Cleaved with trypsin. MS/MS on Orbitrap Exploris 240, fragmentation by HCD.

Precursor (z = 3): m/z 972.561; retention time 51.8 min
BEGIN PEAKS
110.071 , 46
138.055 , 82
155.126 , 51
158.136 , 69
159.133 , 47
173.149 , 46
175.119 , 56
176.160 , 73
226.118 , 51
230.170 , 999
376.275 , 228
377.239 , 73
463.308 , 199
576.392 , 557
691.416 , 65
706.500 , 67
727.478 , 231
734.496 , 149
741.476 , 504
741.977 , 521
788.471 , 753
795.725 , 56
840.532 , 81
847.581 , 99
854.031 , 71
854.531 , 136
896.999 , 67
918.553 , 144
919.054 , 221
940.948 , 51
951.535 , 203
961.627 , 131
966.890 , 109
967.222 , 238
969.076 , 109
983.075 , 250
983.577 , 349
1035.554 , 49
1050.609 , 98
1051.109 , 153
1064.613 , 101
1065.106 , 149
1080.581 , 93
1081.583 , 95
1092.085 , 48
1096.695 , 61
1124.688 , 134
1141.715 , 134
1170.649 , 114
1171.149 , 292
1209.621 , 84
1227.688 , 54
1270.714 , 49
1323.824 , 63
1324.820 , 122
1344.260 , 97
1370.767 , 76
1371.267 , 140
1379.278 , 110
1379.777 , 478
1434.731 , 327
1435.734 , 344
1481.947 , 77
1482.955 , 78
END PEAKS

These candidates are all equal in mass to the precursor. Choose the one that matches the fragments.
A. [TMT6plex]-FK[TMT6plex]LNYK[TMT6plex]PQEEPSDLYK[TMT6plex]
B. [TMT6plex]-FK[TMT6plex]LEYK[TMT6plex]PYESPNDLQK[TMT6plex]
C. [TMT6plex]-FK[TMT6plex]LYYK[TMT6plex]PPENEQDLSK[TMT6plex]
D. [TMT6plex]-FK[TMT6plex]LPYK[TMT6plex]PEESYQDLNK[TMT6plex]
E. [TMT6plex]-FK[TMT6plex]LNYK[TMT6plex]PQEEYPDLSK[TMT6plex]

E, peptide [TMT6plex]-FK[TMT6plex]LNYK[TMT6plex]PQEEYPDLSK[TMT6plex]. Ion matches (b and y): 16 for A, 5 for B, 9 for C, 5 for D and 22 for E.

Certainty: 0.99
Annotation: 226.118 [int(PQ)]; 230.170 [tag ion]; 376.275 [y1]; 377.239 [b1]; 463.308 [y2]; 576.392 [y3]; 691.416 [y4]; 706.500 [a2]; 734.496 [b2]; 741.476 [b6²⁺]; 741.977 [b6²⁺ isotope]; 788.471 [y5]; 847.581 [b3]; 854.031 [b8²⁺]; 854.531 [b8²⁺ isotope]; 918.553 [b9²⁺]; 919.054 [b9²⁺ isotope]; 951.535 [y6]; 961.627 [b4]; 966.890 [parent-NH3³⁺]; 967.222 [parent-NH3³⁺ isotope]; 983.075 [b10²⁺]; 983.577 [b10²⁺ isotope]; 1064.613 [b11²⁺]; 1065.106 [b11²⁺ isotope]; 1080.581 [y7]; 1081.583 [y7 isotope]; 1096.695 [a5]; 1124.688 [b5]; 1170.649 [b13²⁺]; 1171.149 [b13²⁺ isotope]; 1209.621 [y8]; 1270.714 [b15²⁺]; 1434.731 [y10]; 1435.734 [y10 isotope]; 1481.947 [b6]; 1482.955 [b6 isotope]